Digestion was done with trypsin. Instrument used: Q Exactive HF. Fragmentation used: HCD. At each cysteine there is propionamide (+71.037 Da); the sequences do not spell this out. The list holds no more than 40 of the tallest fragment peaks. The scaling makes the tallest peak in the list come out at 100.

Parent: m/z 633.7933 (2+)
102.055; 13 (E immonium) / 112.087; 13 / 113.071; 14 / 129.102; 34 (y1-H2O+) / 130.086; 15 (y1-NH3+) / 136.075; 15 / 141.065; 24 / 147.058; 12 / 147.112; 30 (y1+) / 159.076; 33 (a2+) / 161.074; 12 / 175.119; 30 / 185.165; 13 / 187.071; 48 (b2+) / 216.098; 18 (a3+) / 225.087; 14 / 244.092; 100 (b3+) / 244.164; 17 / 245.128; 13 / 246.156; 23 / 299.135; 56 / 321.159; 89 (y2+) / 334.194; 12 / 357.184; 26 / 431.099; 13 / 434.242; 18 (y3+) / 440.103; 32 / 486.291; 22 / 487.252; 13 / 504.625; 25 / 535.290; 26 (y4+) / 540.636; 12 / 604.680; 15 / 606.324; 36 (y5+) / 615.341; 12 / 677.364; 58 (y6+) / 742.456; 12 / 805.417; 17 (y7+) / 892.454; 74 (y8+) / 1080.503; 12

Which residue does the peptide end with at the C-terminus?
K (lysine).

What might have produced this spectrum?
#1 GEGMSQAATICK | confident

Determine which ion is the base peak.
The peak at m/z 244.092 is b3+: the first 3 residues (GEG), charge 1+.

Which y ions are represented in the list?
y1, y2, y3, y4, y5, y6, y7 and y8.

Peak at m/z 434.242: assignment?
Ion y3+ is the peak at m/z 434.242: the last 3 residues (ICK), charge 1+.

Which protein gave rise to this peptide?
Fumarylacetoacetase (FAH, P16930), residues 305 to 316.